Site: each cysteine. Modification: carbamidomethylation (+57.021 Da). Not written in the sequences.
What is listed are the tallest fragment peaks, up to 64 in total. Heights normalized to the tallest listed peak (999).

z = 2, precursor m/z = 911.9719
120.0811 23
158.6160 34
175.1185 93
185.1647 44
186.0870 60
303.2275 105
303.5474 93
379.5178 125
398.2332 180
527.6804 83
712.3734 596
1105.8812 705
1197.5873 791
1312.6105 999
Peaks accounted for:
175.12 → y1
712.37 → y5
1197.59 → y9
1312.61 → y10
398.23 → b4
185.16 → a2
186.09 → int. NA
120.08 → imm(F)
Possible identities: {"LVNAIDQEIDNYFIR": "probable"}
Precursor error: +1.7 ppm | Share of listed intensity explained: 71% | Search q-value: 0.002 | Precursor neutral mass: 1821.929 Da | Residues whose order the peaks leave open: L1-A4, Q7-D10, N11-I14

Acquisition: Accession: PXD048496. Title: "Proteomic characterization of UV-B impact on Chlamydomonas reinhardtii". Species of origin: Chlamydomonas reinhardtii. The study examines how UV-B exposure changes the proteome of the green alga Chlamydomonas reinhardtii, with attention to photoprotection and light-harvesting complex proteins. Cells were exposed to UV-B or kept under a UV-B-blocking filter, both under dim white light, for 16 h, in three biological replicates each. The protein sample was treated with trypsin for digestion. MS/MS acquired on Q Exactive HF.